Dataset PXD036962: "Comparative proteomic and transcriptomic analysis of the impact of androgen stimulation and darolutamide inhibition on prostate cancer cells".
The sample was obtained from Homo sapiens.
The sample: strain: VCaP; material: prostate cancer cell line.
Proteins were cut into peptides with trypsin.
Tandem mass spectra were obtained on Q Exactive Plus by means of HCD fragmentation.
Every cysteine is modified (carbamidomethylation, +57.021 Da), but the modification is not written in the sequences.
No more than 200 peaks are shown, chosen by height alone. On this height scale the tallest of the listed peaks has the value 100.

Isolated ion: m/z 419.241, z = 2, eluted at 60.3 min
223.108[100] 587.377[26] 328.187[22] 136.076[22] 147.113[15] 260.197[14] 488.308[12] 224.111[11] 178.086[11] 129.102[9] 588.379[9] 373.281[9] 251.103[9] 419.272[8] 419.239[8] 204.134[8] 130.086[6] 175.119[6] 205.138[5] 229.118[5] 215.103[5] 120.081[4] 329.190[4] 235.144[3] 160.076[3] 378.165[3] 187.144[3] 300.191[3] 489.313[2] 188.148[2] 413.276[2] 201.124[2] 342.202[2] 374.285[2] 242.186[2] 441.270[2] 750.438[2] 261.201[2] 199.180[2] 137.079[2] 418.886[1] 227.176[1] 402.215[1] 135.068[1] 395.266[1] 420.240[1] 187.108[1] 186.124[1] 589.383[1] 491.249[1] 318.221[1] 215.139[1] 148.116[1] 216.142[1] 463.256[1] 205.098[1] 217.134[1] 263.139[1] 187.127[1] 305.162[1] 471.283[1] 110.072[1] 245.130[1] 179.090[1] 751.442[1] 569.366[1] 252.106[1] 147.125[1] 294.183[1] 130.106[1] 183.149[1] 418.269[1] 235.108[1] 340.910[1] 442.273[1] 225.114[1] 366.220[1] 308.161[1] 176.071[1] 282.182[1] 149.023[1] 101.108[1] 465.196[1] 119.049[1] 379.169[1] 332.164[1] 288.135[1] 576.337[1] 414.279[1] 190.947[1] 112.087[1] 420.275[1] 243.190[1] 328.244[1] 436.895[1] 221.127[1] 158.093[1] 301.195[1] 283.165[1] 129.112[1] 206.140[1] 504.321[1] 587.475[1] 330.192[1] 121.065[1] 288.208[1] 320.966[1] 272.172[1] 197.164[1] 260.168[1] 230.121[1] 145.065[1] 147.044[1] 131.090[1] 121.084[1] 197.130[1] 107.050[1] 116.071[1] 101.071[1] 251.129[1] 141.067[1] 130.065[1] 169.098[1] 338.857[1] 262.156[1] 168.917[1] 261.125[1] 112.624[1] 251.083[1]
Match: SYVDLLK
How sure: confident
Calculated mass: 836.4644 Da; Share of listed intensity explained: 78%; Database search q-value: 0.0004; Species: Homo sapiens
Annotation:
| m/z | ion |
|---|---|
| 101.108 | immonium K |
| 129.102 | y1-H2O |
| 130.086 | y1-NH3 |
| 131.090 | y1-NH3 isotope |
| 136.076 | immonium Y |
| 137.079 | immonium Y isotope |
| 147.113 | y1 |
| 148.116 | y1 isotope |
| 187.108 | int(VD-CO) |
| 199.180 | int(LL-CO) |
| 201.124 | int(DL-CO) |
| 215.103 | int(VD) |
| 223.108 | a2 |
| 224.111 | a2 isotope |
| 225.114 | a2 2nd isotope |
| 227.176 | int(LL) |
| 229.118 | int(DL) |
| 230.121 | int(DL) isotope |
| 235.144 | int(YV-CO) |
| 242.186 | y2-H2O |
| 243.190 | y2-H2O isotope |
| 251.103 | b2 |
| 252.106 | b2 isotope |
| 260.197 | y2 |
| 261.201 | y2 isotope |
| 263.139 | int(YV) |
| 328.187 | int(VDL) |
| 329.190 | int(VDL) isotope |
| 330.192 | int(VDL) 2nd isotope |
| 332.164 | b3-H2O |
| 342.202 | int(DLL) |
| 373.281 | y3 |
| 374.285 | y3 isotope |
| 378.165 | int(YVD) |
| 379.169 | int(YVD) isotope |
| 419.239 | p^2 |
| 441.270 | int(VDLL) |
| 442.273 | int(VDLL) isotope |
| 465.196 | b4 |
| 471.283 | y4-NH3 |
| 488.308 | y4 |
| 489.313 | y4 isotope |
| 491.249 | int(YVDL) |
| 569.366 | y5-H2O |
| 587.377 | y5 |
| 588.379 | y5 isotope |
| 589.383 | y5 2nd isotope |
| 750.438 | y6 |
| 751.442 | y6 isotope |